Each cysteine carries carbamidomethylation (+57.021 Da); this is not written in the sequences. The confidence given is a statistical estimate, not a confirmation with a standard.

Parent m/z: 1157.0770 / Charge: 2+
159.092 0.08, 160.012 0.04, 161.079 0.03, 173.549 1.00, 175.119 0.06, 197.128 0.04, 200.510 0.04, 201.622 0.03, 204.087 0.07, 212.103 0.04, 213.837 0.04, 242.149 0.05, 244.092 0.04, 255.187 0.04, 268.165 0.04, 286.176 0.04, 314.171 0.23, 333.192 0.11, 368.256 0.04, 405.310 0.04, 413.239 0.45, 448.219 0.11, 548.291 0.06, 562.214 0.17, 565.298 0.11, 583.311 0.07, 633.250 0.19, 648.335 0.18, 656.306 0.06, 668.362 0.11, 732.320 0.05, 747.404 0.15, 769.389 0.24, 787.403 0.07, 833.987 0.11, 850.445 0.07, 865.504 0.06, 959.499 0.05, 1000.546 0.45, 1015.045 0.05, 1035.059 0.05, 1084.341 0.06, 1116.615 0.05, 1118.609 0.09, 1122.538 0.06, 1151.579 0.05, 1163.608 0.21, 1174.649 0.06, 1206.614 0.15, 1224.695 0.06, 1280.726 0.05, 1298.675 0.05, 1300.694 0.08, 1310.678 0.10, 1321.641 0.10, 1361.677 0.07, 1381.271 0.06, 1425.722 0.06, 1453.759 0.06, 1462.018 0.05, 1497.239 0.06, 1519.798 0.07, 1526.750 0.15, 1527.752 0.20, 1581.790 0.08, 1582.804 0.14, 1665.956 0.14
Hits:
- [Formyl]-ATLVCTITDFYPGVVTVDWK 85%
Molecular formula: C107H161N23O32S
Cleavages seen: 10 of 19
Identified fragments: 413.239 (b4) | 1000.546 (y9) | 769.389 (b7-18) | 314.171 (b3) | 1163.608 (y10) | 1527.752 (y13 iso1) | 648.335 (y5) | 747.404 (y6) | 1526.750 (y13) | 333.192 (y2) | 448.219 (y3) | 1310.678 (y11) | 159.092 (imm(W)) | 787.403 (b7) | 656.306 (b6-18) | 286.176 (a3)

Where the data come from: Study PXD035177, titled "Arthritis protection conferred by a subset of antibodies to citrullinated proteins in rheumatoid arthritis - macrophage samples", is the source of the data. The sample derives from Mus musculus. Sample conditions: material: macrophage protein extract; treatment: LPS stimulation overnight; dose: 500 ng/ml LPS; extract: immunoprecipitation with biotinylated monoclonal antibody. Peptides were generated by digestion with trypsin. Acquired on Orbitrap Fusion Lumos with HCD.